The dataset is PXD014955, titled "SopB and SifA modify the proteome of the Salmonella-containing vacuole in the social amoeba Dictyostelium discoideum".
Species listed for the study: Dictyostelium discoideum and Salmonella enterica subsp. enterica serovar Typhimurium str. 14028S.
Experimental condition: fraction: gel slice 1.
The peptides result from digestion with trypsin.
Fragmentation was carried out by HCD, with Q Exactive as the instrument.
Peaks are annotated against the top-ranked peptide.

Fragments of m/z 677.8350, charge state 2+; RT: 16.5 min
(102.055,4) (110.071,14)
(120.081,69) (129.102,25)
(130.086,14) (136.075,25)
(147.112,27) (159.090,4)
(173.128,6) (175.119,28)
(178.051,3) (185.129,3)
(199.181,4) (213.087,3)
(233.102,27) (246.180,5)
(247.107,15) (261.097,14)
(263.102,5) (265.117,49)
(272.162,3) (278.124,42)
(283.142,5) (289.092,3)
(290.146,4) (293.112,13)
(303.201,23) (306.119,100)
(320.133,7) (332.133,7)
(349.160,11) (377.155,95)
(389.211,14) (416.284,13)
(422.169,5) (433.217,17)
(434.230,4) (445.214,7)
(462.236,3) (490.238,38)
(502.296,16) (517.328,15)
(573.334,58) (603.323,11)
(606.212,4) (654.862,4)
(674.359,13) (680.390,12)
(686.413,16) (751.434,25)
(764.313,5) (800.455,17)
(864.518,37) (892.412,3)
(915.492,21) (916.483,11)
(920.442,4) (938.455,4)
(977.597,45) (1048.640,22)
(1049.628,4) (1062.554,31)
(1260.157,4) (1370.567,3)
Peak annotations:
175.12 → y1
290.15 → y2
389.21 → y3
502.30 → y4
573.33 → y5
686.41 → y6
800.46 → y7
915.49 → y8
1062.55 → y9
293.11 → b2
422.17 → b3-18
764.31 → b6-18
102.06 → a1
265.12 → a2
120.08 → Imm-F
136.08 → Imm-Y
Peptide matches:
1. EYFDNIALVDR [confident, 99%]
Mods: none
Molecular formula: C61H91N15O20
Monoisotopic mass: 1353.6565 Da
Error: -0.8 ppm
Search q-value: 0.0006
From protein: GPI ethanolamine phosphate transferase 1 (pigN, Q54WY9)
Measured neutral mass: 1353.655 Da
Order not fixed by the main ion series: E1-Y2